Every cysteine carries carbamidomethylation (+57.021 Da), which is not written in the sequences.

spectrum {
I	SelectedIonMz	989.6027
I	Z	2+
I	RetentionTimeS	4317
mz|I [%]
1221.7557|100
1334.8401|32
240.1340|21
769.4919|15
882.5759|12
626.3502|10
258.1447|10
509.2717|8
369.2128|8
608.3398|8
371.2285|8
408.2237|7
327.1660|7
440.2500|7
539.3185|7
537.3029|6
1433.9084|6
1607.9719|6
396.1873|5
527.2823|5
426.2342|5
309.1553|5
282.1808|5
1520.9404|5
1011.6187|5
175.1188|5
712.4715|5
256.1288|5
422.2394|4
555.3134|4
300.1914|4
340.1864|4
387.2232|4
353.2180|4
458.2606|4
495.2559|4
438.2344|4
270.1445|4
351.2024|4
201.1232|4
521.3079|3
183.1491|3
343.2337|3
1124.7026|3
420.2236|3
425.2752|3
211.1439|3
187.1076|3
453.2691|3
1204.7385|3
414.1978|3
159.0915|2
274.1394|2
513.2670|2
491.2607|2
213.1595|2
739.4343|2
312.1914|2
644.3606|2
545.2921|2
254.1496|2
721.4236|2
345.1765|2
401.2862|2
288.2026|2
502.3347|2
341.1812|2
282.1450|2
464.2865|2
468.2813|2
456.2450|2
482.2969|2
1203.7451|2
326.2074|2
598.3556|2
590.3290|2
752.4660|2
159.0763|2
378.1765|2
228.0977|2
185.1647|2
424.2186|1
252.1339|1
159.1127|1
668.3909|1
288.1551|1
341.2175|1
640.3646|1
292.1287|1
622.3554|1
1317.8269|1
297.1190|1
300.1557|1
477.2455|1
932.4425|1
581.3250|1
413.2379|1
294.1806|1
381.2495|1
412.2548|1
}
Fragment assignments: y1 +R = 175.1188, y2 +L = 288.2026, y3 +L = 401.2862, y4 +T = 502.3347, y6 +PL = 712.4715, y7 +G = 769.4919, y8 +I = 882.5759, y9 +E = 1011.6187, y10 +L = 1124.7026, y11 +P = 1221.7557, y12 +L = 1334.8401, y13 +V = 1433.9084, y14 +S = 1520.9404, y15 +S = 1607.9719, b2 +AS = 159.0763, b3 +V = 258.1447, b4 +L = 371.2285, b5 +S = 458.2606, b6 +S = 545.2921, b7 +V = 644.3606, y7-NH3 = 752.4660, y11-H2O = 1203.7451, y11-NH3 = 1204.7385, b3-H2O = 240.1340, b4-H2O = 353.2180, b5-H2O = 440.2500, b6-H2O = 527.2823, b7-H2O = 626.3502, b8-H2O = 739.4343, a4 = 343.2337, internal SV-CO = 159.1127, internal LP-CO = 183.1491, internal VL-CO = 185.1647, internal SV = 187.1076, internal LS = 201.1232, internal LP = 211.1439, internal VL = 213.1595, internal SSV-H2O = 256.1288, internal LSS-H2O = 270.1445, internal SSV = 274.1394, internal EIG-H2O = 282.1450, internal SVL-H2O = 282.1808, internal LSS = 288.1551, internal PLT-H2O = 294.1806, internal EIG = 300.1557, internal SVL = 300.1914, internal PLT = 312.1914, internal PLE = 340.1864, internal GPLT = 369.2128, internal IGPL = 381.2495, internal SVLS = 387.2232, internal LEIG = 413.2379, internal PLTL = 425.2752, internal LPLE = 453.2691
Top candidate: ASVLSSVLPLEIGPLTLLR [high]
Calculated monoisotopic mass: 1977.1874 Da
Matched intensity: 72%
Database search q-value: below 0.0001
From protein: Type IV secretion system putative lipoprotein virB7 (VSAL_I1144, B6EJ98)
Observed mass: 1977.191 Da
Order not fixed by the main ion series: A1-S2, P14-L15

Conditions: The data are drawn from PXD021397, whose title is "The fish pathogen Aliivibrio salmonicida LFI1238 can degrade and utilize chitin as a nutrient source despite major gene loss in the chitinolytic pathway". Sampled organism(s): Aliivibrio salmonicida LFI1238. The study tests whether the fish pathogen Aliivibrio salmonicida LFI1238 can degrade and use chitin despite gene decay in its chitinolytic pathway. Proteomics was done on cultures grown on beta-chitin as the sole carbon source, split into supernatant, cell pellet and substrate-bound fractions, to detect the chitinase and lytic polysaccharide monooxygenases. Sample details: strain: LFI1238; medium: minimal medium with 1% beta-chitin as sole carbon source; time: mid-exponential phase. The sample was digested using trypsin. The instrument in this experiment was Q Exactive; ions were fragmented by HCD.